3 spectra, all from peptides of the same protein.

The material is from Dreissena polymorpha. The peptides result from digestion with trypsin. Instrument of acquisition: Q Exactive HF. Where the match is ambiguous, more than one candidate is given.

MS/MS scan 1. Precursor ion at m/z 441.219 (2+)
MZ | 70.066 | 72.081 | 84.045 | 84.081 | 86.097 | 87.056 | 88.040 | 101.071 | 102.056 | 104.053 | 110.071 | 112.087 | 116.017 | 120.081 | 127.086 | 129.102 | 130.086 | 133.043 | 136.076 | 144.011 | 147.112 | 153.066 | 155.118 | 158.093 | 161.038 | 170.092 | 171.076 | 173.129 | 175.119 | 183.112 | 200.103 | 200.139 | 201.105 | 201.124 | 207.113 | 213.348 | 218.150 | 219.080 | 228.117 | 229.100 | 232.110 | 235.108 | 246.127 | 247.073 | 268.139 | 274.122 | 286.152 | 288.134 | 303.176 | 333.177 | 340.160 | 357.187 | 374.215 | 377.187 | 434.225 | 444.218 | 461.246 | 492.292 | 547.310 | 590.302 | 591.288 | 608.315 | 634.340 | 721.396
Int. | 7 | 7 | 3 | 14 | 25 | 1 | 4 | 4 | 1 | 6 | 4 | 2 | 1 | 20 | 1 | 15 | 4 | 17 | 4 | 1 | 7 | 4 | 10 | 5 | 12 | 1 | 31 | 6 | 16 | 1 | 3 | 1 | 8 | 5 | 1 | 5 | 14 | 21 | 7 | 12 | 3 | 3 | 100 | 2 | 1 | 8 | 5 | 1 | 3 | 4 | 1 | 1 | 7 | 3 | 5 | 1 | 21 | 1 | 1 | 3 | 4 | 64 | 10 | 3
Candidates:
* C[Carbamidomethyl]IFSAQR (99%)
Matched peaks: 84.045: imm(Q-NH3), 86.097: imm(L/I), 101.071: imm(Q), 112.087: imm(R-NH3), 120.081: imm(F), 133.043: a1, 158.093: y1-NH3, 175.119: y1, 200.103: int AQ, 207.113: int FS-CO, 235.108: int FS, 246.127: a2, 274.122: b2, 286.152: y2-NH3, 303.176: y2, 357.187: y3-NH3, 374.215: y3, 444.218: y4-NH3, 461.246: y4, 590.302: y5-H2O, 591.288: y5-NH3, 608.315: y5, 721.396: y6

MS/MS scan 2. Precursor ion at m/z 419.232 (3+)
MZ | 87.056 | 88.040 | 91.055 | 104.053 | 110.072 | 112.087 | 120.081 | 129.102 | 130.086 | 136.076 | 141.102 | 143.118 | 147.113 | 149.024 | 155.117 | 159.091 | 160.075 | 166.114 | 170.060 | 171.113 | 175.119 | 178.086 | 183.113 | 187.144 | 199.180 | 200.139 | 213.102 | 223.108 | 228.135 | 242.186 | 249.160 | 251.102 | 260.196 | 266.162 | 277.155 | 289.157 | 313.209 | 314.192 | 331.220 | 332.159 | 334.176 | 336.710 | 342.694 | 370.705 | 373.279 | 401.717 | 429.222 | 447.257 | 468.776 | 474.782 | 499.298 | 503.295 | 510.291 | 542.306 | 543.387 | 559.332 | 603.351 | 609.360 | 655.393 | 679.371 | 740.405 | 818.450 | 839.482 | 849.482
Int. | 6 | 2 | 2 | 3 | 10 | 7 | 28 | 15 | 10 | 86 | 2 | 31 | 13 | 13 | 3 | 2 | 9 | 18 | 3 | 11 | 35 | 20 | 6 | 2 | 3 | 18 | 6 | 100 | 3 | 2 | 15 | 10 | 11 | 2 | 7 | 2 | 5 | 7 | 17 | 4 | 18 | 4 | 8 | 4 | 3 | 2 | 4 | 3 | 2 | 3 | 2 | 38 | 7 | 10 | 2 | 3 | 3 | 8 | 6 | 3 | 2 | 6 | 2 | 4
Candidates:
* SYGIYIIDRR (99%)
Matched peaks: 88.040: imm(D), 112.087: imm(R-NH3), 136.076: imm(Y), 143.118: int GI-CO, 166.114: y2++, 171.113: int GI, 175.119: y1, 223.108: a2, 249.160: int IY-CO, 251.102: b2, 277.155: int IY, 313.209: y2-H2O, 314.192: y2-NH3, 331.220: y2, 334.176: int YGI, 336.710: y5++, 429.222: y3-NH3, 447.257: int GIYI, 474.782: y7++, 503.295: y8++, 542.306: y4-NH3, 559.332: y4, 655.393: y5-NH3, 818.450: y6-NH3

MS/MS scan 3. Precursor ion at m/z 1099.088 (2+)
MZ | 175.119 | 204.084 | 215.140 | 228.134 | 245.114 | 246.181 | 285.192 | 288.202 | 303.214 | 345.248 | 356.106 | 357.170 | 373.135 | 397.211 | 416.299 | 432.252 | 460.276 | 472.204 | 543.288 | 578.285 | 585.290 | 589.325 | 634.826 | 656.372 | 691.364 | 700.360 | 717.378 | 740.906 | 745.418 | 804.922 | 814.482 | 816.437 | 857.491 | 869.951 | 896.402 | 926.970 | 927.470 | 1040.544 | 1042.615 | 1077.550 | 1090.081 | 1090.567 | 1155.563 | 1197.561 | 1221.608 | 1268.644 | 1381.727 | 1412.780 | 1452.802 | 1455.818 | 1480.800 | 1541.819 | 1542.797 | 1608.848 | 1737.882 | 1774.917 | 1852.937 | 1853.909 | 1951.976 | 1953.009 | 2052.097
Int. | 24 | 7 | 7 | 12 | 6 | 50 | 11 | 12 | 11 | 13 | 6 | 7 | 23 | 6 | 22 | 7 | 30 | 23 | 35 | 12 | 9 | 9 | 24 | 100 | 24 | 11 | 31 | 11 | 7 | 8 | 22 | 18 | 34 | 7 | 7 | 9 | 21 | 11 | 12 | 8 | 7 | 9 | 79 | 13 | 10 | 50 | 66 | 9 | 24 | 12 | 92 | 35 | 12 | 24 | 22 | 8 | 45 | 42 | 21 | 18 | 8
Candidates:
* SLRGEIPTGEDILVQEDVVK (99%)
Matched peaks: 228.134: int VQ, 246.181: y2, 345.248: y3, 373.135: int QED, 460.276: y4, 472.204: int VQED, 543.288: b5, 578.285: b11++, 589.325: y5, 634.826: b12++, 656.372: b6, 691.364: b13++, 700.360: y6-NH3, 717.378: y6, 740.906: b14++, 804.922: b15++, 816.437: y7, 926.970: b17++, 1040.544: b10, 1042.615: y9, 1090.081: prec-H2O++, 1090.567: prec-NH3++, 1155.563: b11, 1268.644: b12, 1381.727: b13, 1452.802: a14, 1480.800: b14, 1541.819: y14, 1608.848: b15, 1737.882: b16, 1852.937: b17, 1951.976: b18

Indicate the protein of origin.
Glycogen [starch] synthase (DPMN_010027, A0A9D4N0R5).

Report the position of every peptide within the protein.
SLRGEIPTGEDILVQEDVVK (368-387), CIFSAQR (391-397), SYGIYIIDRR (507-516).

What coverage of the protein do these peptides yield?
They cover 6% of the protein, 37 of its 636 residues.